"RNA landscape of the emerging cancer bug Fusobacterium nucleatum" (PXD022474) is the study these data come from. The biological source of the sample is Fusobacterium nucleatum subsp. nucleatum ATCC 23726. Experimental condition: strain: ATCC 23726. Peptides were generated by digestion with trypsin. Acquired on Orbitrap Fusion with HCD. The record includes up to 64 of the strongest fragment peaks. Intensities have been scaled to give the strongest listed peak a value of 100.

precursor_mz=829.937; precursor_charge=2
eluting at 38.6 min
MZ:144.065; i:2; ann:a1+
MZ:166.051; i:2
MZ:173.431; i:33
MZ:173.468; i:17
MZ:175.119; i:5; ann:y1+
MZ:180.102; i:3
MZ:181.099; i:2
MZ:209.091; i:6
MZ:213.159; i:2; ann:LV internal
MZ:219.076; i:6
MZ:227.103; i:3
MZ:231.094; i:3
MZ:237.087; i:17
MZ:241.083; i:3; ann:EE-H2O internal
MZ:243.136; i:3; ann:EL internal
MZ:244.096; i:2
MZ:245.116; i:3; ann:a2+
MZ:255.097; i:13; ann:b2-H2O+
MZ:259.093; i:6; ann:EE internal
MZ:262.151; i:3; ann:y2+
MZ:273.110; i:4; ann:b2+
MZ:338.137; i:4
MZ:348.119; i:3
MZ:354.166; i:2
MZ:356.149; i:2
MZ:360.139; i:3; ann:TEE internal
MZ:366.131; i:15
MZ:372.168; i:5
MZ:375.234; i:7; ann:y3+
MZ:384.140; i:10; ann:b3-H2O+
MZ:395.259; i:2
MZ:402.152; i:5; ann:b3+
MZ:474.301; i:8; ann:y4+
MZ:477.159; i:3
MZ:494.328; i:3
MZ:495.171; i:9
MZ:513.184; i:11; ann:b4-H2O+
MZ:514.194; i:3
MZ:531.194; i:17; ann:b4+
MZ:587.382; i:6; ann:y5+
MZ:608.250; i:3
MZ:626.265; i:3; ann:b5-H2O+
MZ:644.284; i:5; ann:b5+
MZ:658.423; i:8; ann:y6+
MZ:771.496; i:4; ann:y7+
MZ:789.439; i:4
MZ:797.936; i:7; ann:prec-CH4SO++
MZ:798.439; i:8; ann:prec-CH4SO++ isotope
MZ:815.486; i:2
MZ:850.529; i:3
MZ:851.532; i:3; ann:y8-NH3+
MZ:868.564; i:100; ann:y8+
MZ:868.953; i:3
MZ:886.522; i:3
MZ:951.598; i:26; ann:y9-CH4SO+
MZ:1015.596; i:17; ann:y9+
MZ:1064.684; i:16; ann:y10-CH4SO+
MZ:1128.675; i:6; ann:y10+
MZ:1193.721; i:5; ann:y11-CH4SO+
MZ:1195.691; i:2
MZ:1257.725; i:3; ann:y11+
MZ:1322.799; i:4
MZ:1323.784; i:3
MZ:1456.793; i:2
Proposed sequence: [Acetyl]-ETEELM[Oxidation]PLALVLSR - 85%; or none of these - 15%
Calculated monoisotopic mass: 1657.8597 Da
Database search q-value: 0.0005